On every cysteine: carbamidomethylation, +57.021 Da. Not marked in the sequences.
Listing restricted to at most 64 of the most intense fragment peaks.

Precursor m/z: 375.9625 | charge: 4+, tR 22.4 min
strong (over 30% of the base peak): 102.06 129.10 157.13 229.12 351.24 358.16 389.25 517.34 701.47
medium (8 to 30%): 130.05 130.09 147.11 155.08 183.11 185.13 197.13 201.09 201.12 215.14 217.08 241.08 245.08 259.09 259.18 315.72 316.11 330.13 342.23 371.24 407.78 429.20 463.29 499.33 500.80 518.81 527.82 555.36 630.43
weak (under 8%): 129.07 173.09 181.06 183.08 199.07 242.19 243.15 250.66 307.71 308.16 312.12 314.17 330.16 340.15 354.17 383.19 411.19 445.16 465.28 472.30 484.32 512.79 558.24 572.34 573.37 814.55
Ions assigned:
  147.11 y1
  389.25 y4
  517.34 y5
  259.18 y5++
  630.43 y6
  315.72 y6++
  701.47 y7
  351.24 y7++
  814.55 y8
  407.78 y8++
  472.30 y9++
  572.34 y11++
  229.12 b2
  358.16 b3
  429.20 b4
  558.24 b5
  129.10 y1-H2O
  130.09 y1-NH3
  371.24 y4-H2O
  250.66 y5-NH3++
  527.82 y10-H2O++
  340.15 b3-H2O
  411.19 b4-H2O
  201.12 a2
  330.16 a3
  157.13 int(LA-CO)
  173.09 int(EA-CO)
  183.08 int(EA-H2O)
  185.13 int(LA)
  201.09 int(EA)
  217.08 int(DE-CO)
  241.08 int(EQ(+0.98)-H2O)
  242.19 int(LK)
  243.15 int(KGG)
  245.08 int(DE)
  259.09 int(EQ(+0.98))
  312.12 int(EAE-H2O)
  314.17 int(Q(+0.98)LA)
  316.11 int(DEA)
  330.13 int(EAE)
  445.16 int(DEAE)
  102.06 imm. E
Plausible peptides:
* LDEAEQ(+0.98)LALKGGKK (prob. 50%)
* LDEAEQ(+0.98)IALKGGKK (prob. 50%)
The I/L forms fit the peaks equally well.
Observed mass: 1499.821 Da

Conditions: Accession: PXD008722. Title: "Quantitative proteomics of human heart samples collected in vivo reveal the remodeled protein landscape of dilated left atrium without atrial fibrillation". The sample was obtained from Homo sapiens. Experimental condition: material: right atrium biopsy; clinical group: mitral valve regurgitation; fraction: 4. The peptides result from digestion with trypsin. For these measurements the instrument was Q Exactive and fragmentation was done by HCD.